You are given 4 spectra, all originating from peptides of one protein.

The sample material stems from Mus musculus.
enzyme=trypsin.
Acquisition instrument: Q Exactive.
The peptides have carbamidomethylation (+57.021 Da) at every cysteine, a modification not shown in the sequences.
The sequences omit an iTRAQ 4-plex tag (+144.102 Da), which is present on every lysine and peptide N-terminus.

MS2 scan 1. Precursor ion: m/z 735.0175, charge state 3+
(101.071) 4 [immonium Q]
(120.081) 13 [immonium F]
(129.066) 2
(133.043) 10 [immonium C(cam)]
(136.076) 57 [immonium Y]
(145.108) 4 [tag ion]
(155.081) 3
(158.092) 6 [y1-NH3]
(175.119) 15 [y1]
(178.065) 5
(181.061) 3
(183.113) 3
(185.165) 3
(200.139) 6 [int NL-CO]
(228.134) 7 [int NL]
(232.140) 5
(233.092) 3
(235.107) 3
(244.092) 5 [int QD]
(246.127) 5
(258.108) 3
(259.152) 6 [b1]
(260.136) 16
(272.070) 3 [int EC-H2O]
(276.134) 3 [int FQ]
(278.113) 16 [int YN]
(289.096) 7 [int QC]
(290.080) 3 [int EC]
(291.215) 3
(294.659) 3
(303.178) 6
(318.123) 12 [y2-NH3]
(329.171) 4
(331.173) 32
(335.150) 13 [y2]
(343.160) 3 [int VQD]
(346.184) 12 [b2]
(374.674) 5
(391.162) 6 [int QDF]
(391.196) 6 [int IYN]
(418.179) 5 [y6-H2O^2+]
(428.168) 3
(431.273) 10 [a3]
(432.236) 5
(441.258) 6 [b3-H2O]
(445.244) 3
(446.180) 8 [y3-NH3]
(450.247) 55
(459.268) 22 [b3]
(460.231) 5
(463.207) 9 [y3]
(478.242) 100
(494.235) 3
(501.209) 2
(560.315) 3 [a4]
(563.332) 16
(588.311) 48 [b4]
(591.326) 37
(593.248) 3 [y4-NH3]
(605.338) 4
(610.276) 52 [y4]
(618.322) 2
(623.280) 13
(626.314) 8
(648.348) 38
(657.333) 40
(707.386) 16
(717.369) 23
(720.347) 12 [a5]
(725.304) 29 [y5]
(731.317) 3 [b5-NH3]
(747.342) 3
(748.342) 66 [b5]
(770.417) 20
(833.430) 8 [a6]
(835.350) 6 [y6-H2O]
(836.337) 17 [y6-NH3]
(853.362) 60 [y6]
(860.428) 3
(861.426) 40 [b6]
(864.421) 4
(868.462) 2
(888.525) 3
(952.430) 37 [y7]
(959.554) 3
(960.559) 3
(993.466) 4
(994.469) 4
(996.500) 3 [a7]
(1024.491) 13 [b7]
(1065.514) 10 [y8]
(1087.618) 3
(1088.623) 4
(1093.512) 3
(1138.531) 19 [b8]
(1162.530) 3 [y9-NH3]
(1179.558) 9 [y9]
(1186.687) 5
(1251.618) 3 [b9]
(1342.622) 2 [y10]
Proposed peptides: {"NSIECIYNLVQDFQCR": 0.99}

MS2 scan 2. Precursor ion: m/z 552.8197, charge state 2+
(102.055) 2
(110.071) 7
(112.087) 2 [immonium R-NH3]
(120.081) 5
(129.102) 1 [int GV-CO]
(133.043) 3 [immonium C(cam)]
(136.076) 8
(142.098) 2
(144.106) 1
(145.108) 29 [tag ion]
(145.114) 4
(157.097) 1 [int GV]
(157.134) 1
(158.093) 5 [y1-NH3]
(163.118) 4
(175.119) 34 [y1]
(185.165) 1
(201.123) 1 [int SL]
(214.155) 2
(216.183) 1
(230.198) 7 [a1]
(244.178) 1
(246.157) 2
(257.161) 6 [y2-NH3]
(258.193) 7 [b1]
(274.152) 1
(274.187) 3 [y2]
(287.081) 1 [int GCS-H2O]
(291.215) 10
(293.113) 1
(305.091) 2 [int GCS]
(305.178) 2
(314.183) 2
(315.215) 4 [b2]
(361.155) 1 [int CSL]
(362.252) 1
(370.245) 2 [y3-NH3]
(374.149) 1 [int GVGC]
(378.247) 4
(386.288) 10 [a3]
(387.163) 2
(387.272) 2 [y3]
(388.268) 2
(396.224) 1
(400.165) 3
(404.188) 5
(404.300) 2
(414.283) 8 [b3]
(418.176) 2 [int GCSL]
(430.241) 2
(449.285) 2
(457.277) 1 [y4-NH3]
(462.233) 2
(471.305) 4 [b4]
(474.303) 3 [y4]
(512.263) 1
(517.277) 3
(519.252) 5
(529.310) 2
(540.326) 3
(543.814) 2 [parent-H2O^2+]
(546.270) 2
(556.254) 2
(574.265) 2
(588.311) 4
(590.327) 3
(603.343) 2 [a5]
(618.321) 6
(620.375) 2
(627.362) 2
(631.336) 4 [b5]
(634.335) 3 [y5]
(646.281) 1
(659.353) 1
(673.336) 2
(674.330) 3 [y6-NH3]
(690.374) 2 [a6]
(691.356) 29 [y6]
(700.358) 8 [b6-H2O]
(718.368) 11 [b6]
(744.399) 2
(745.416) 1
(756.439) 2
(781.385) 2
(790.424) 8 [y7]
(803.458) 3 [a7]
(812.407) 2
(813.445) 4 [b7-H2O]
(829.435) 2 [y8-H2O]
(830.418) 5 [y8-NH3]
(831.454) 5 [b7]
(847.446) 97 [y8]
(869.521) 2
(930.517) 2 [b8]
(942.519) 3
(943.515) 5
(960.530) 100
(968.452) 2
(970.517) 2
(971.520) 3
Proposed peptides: {"IGVGCSLVR": 0.99}

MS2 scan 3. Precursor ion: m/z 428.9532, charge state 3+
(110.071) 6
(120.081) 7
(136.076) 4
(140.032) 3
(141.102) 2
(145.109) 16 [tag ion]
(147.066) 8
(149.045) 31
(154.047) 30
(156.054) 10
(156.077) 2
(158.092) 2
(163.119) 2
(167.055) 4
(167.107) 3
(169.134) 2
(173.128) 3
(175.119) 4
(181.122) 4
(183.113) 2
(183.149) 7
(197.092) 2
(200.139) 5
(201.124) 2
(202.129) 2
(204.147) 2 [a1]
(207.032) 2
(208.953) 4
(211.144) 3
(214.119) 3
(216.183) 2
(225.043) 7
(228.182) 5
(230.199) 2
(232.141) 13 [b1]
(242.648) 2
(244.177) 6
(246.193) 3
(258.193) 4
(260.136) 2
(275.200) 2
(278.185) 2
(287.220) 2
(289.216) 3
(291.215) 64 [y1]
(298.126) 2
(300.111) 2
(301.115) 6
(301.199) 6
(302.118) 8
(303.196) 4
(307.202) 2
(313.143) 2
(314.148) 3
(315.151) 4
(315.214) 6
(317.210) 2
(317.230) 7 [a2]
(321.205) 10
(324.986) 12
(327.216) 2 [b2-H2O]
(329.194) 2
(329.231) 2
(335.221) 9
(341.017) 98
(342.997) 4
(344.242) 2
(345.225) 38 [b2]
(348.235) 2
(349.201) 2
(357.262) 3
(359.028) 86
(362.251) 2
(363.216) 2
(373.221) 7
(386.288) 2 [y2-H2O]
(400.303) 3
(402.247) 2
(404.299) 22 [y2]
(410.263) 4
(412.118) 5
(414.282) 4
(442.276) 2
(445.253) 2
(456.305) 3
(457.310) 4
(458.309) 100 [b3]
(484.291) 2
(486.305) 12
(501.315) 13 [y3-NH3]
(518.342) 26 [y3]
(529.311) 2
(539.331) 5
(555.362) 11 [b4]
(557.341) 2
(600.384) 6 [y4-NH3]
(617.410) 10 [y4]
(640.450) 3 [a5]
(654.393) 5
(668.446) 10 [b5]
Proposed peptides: {"SILPIVNLK": 0.99}

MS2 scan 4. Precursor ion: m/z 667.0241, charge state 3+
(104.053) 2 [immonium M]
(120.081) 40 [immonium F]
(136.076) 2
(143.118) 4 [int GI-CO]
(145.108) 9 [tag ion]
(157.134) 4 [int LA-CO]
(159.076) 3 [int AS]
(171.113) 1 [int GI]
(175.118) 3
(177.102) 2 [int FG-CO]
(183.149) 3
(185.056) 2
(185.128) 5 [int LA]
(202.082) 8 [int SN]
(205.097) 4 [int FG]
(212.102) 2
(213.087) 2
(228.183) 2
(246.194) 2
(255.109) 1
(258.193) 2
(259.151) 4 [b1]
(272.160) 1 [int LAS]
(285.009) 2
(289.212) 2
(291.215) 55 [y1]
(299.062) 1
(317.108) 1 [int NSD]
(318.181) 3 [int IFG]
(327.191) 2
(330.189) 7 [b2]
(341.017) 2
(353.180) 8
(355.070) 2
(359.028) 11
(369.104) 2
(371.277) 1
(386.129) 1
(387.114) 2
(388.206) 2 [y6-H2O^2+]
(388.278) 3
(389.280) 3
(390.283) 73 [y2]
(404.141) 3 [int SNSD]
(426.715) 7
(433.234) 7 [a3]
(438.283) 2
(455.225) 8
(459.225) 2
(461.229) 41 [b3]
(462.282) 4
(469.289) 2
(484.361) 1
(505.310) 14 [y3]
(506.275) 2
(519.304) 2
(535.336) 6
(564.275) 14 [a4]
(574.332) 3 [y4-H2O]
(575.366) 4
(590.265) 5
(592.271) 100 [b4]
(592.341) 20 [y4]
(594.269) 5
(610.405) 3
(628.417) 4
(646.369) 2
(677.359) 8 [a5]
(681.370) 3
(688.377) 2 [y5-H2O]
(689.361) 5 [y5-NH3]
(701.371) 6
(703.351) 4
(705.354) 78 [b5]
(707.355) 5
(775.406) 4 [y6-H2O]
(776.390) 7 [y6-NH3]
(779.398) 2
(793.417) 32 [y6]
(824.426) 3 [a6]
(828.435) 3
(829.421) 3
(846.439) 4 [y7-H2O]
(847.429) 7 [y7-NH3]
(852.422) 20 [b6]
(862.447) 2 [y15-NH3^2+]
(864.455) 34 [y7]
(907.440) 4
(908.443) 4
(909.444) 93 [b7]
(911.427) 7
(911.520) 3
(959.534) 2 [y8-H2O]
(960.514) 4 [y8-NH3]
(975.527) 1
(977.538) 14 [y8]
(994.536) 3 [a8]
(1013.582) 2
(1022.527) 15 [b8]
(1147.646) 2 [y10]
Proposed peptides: {"NAMMIFGILASNSDVK": 0.99}

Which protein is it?
Armadillo repeat-containing protein 3 (Armc3, A2AU72).

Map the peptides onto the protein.
NAMMIFGILASNSDVK (86-101), NSIECIYNLVQDFQCR (169-184), SILPIVNLK (742-750), IGVGCSLVR (818-826).

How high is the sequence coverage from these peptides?
6% of the sequence (50 out of 881 residues).